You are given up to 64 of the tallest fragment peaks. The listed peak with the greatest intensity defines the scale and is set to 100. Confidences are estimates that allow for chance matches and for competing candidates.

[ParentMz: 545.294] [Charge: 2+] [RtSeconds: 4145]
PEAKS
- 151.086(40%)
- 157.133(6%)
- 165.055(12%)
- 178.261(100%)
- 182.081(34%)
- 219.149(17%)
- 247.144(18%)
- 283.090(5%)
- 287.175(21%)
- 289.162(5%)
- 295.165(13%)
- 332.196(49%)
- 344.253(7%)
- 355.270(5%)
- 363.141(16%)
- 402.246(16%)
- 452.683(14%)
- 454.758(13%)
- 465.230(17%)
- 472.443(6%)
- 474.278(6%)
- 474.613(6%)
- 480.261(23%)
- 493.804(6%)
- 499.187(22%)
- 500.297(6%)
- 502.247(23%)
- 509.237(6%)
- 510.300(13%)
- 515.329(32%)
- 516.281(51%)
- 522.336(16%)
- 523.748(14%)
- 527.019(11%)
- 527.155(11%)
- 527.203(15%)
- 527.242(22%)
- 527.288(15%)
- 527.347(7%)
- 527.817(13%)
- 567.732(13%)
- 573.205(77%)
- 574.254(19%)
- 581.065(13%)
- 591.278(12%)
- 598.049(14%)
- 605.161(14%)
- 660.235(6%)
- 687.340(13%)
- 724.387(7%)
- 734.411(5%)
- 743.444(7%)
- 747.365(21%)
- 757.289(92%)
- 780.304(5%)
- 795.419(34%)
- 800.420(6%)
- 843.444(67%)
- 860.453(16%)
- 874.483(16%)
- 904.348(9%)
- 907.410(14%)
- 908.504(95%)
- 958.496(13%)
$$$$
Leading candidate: FVAKFMALY
P(correct): 98%
Theoretical neutral mass: 1088.5729 Da; Backbone bonds with an ion: 4 of 8; Protein match: Replication factor C subunit 3 (RFC3, P40938); Organism: Homo sapiens; Observed mass: 1088.573 Da
Marked peaks: 908.50 b(8)+, 843.44 y(7)+, 795.42 b(7)+, 182.08 y(1)+, 247.14 b(2)+, 219.15 a(2)+, 454.76 b(8)++, 295.17 y(2)+, 724.39 b(6)+

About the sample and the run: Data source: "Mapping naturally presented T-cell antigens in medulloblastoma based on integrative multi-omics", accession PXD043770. The specimen is from Homo sapiens. Conditions of this sample: material: brain tumor tissue; clinical group: medulloblastoma; extract: HLA class I immunoprecipitation (W6/32). There was no protease digestion in this experiment. Spectra from Orbitrap Fusion Lumos, fragmentation method CID.